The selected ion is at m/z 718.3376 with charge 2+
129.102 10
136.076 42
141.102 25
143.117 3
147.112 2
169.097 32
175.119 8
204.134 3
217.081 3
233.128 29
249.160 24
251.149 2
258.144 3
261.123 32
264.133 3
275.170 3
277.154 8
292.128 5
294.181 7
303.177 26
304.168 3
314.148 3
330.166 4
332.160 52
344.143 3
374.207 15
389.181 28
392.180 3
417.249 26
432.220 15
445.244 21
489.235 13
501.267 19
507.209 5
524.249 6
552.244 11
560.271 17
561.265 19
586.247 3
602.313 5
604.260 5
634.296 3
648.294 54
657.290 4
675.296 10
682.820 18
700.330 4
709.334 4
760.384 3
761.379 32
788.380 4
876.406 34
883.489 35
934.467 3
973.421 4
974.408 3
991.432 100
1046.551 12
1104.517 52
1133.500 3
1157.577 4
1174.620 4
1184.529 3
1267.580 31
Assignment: APYIDDLSEEQR
Estimated confidence: near certain
Runners-up: none in contention
Elemental formula: C61H94N16O24 | Precursor error: -1.4 ppm | Share of listed intensity explained: 82% | Measured neutral mass: 1434.661 Da | Order not fixed by the main ion series: none
Assignments: 175.12 [y1], 303.18 [y2], 432.22 [y3], 561.27 [y4], 648.29 [y5], 761.38 [y6], 876.41 [y7], 991.43 [y8], 1104.52 [y9], 1267.58 [y10], 634.30 [y10^2], 682.82 [y11^2], 169.10 [b2], 332.16 [b3], 445.24 [b4], 560.27 [b5], 675.30 [b6], 788.38 [b7], 1133.50 [b10], 973.42 [y8-18], 974.41 [y8-17], 314.15 [b3-18], 657.29 [b6-18], 141.10 [a2], 304.17 [a3], 417.25 [a4], 760.38 [a7], 709.33 [parent-18^2], 217.08 [internal SE], 233.13 [internal PY-28], 249.16 [internal YI-28], 261.12 [internal PY], 277.15 [internal YI], 330.17 [internal LSE], 344.14 [internal IDD], 374.21 [internal PYI], 392.18 [internal YID], 489.24 [internal PYID], 507.21 [internal YIDD], 604.26 [internal PYIDD], 136.08 [immonium Y]

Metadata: Taxonomy: Homo sapiens. Note that fragmentation was by HCD.